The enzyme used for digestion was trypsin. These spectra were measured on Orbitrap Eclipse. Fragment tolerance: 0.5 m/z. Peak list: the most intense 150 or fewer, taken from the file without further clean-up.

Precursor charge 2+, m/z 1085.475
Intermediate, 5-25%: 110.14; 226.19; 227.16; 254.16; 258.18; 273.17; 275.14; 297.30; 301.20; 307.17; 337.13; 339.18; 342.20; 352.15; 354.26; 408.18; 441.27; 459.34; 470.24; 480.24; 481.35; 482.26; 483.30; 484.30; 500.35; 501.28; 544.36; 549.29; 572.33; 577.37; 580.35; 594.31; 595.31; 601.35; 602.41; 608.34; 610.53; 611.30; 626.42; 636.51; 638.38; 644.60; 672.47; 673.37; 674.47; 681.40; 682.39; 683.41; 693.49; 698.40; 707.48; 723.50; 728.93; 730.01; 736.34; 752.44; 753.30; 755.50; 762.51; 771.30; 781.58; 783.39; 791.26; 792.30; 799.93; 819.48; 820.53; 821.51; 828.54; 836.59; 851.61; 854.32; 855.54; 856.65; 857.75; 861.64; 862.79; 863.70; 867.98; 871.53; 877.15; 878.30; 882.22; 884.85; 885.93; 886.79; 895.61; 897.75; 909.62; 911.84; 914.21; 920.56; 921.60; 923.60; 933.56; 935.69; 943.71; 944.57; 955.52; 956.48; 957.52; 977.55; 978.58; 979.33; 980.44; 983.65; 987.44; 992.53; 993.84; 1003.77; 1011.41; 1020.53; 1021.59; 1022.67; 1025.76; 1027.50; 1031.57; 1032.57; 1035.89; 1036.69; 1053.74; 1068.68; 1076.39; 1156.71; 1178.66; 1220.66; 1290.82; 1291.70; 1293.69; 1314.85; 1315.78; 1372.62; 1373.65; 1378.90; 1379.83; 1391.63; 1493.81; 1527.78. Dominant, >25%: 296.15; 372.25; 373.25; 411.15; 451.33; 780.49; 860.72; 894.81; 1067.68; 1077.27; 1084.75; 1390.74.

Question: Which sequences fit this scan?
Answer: NWTGIAHPDFHNGDAETC[Carbamidomethyl]K
Chance of being right: 99%

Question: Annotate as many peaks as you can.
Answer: 307.17 y2 | 608.34 y5 | 723.50 y6 | 1031.57 y9 | 1178.66 y10 | 1293.69 y11 | 1390.74 y12 | 1527.78 y13 | 856.65 y15++ | 935.69 y17++ | 301.20 b2 | 459.34 b4 | 572.33 b5 | 992.53 b9 | 441.27 b4-H2O | 626.42 b6-NH3 | 544.36 a5 | 762.51 b7-H2O or y7-H2O | 780.49 y7 or b7 | 110.14 Imm-H | 1032.57 y9 isotope | 1391.63 y12 isotope

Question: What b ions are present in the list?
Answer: b2, b4, b5 and b9.

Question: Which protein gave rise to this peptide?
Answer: Uncharacterized protein (TGME49_283540, A0A125YJR9), residues 94 to 112.

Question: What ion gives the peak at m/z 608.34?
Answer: mz=608.34; ion=y5; description=the last 5 residues (AETCK), charge 1+